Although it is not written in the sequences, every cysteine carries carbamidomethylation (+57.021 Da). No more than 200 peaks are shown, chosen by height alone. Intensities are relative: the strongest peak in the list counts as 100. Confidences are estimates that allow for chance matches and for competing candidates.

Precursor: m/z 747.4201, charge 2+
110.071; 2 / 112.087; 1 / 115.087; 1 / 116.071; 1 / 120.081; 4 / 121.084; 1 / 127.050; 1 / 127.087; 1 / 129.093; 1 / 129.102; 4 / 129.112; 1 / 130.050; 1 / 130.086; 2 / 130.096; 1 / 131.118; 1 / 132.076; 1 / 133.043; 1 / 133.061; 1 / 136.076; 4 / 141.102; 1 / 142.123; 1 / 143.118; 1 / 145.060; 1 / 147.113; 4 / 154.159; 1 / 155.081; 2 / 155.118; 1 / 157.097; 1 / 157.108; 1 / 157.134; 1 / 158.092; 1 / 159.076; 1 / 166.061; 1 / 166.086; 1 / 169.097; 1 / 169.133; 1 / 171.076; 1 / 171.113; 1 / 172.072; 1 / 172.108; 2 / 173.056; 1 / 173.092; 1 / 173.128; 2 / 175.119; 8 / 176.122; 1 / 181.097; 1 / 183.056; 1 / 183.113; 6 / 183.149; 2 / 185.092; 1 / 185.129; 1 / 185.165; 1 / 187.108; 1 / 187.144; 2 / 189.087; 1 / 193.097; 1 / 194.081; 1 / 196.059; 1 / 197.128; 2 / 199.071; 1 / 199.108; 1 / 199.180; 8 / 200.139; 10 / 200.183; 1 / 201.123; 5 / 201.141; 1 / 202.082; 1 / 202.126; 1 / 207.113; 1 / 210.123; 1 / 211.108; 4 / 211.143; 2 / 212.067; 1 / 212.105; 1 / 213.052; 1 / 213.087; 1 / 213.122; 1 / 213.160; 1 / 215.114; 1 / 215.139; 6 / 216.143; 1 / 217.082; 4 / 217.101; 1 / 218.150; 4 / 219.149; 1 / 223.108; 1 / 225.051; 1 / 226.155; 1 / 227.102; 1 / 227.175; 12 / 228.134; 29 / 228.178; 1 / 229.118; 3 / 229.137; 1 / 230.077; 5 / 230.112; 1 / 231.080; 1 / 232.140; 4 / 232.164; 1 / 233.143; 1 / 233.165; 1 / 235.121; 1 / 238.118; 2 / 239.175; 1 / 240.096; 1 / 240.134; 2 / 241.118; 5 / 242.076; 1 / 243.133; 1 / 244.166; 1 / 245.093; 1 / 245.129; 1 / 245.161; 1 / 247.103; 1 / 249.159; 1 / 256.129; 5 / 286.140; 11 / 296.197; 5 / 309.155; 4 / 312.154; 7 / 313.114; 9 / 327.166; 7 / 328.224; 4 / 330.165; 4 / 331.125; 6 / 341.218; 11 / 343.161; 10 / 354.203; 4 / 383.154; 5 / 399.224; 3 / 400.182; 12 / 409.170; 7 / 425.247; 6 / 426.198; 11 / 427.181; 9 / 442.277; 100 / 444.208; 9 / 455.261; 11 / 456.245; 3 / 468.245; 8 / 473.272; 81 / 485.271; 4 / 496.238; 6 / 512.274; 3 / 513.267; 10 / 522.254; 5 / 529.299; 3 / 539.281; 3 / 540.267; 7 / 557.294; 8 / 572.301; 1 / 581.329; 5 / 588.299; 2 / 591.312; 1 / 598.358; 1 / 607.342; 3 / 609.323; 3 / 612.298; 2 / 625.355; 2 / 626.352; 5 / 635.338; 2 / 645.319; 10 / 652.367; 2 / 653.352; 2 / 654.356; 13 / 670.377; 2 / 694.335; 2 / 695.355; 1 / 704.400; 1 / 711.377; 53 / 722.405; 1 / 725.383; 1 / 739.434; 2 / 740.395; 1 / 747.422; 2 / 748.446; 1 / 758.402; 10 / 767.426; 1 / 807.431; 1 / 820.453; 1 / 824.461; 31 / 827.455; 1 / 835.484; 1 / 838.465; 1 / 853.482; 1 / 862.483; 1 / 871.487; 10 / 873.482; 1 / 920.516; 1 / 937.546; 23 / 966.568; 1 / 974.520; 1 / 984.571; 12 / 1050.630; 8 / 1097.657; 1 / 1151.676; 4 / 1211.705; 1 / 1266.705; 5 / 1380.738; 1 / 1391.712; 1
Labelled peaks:
112.087,imm R-NH3
127.087,int(GP-CO)
129.112,imm R
143.118,int(LG-CO)
155.081,int(GP)
157.108,y1-H2O
158.092,y1-NH3
171.113,int(LG)
175.119,y1
176.122,y1 iso1
183.149,int(PL-CO)
185.092,int(PD-CO)
187.144,int(TL-CO)
189.087,int(DT-CO)
197.128,int(TL-H2O)
199.071,int(DT-H2O)
199.180,int(LL-CO)
200.139,a2
200.183,int(LL-CO) iso1
201.141,a2 iso1
202.082,int(ND-CO)
210.123,b2-H2O
211.108,b2-NH3
211.143,int(PL)
213.087,int(PD)
215.114,y2-NH3
215.139,int(TL)
216.143,int(TL) iso1
217.082,int(DT)
227.175,int(LL)
228.134,b2
228.178,int(LL) iso1
229.137,b2 iso1
230.077,int(ND)
231.080,int(ND) iso1
232.140,y2
233.143,y2 iso1
312.154,int(DTL-H2O)
313.114,int(NDT-H2O)
328.224,int(TLL)
330.165,int(DTL)
331.125,int(NDT)
343.161,b3
425.247,y4-NH3
426.198,b4-H2O
427.181,b4-NH3
442.277,y4
444.208,b4
529.299,a5
539.281,b5-H2O
540.267,b5-NH3
557.294,b5
652.367,b6-H2O
653.352,b6-NH3
654.356,y6
670.377,b6
711.377,y7
747.422,p²⁺
807.431,y8-NH3
824.461,y8
920.516,b9-NH3
1050.630,y10
1151.676,y11
1266.705,y12
1380.738,y13
Top candidate: LNDTLLLGPDPLGR - almost certain, 99%
Elemental formula: C66H112N18O21
Calculated mass: 1492.8249 Da
Explained intensity: 52%
Bond coverage: 11 of 13

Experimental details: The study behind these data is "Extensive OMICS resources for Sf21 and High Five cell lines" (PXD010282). Species listed for the study: Spodoptera frugiperda and Trichoplusia ni. Sample conditions: strain: Sf21; material: cells; extract: tryptic peptides, high pH reversed-phase prefractionated; method: MaxQuant Andromeda peak list, HCD FTMS. The protease here was trypsin. Fragments with a clear isotope pattern were recalculated as singly charged ions.